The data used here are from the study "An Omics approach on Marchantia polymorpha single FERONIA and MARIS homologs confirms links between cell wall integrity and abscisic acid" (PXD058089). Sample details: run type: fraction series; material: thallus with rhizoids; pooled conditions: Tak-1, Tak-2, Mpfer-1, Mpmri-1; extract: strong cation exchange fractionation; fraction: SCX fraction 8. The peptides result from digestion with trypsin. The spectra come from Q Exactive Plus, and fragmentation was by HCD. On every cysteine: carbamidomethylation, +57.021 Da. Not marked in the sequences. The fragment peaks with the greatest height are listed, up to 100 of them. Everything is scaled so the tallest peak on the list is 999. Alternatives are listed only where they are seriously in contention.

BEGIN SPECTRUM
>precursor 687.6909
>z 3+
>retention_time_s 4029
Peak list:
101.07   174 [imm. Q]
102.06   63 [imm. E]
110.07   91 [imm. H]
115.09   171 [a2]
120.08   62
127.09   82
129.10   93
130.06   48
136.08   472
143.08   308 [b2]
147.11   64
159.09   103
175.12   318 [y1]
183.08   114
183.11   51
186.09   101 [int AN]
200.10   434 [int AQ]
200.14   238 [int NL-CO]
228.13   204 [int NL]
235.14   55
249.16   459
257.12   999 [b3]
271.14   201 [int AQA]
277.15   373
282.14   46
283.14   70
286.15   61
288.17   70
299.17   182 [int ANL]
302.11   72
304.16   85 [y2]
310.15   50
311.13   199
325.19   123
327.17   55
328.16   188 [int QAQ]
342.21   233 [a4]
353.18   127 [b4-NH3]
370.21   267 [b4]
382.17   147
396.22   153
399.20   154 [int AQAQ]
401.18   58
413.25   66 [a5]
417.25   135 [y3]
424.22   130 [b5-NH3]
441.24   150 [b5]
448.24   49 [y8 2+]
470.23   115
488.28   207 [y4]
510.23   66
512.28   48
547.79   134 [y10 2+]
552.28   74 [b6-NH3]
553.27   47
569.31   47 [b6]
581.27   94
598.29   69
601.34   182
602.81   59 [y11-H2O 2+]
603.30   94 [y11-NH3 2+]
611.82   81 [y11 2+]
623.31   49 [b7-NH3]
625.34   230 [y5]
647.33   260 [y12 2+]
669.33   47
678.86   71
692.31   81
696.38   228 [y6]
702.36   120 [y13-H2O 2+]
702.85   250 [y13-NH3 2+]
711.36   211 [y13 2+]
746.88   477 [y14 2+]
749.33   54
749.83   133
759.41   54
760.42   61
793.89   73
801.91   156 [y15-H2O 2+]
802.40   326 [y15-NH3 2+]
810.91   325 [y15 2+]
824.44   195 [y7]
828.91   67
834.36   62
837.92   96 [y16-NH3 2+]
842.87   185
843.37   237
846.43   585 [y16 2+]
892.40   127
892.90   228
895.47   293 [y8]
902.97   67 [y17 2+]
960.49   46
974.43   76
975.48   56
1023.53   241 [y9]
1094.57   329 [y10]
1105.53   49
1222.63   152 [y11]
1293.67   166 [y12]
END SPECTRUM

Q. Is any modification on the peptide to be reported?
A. No reportable modification.

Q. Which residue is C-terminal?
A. R, that is, arginine.

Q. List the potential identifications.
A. AANLAQAQAQAQAQAHALER
Estimated probability: 99%

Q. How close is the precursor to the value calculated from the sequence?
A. From the calculated m/z, 687.6910, an error of -0.1 ppm follows.

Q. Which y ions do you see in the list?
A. y1, y2, y3, y4, y5, y6, y7, y8, y9, y10, y11, y12, y13, y14, y15, y16 and y17.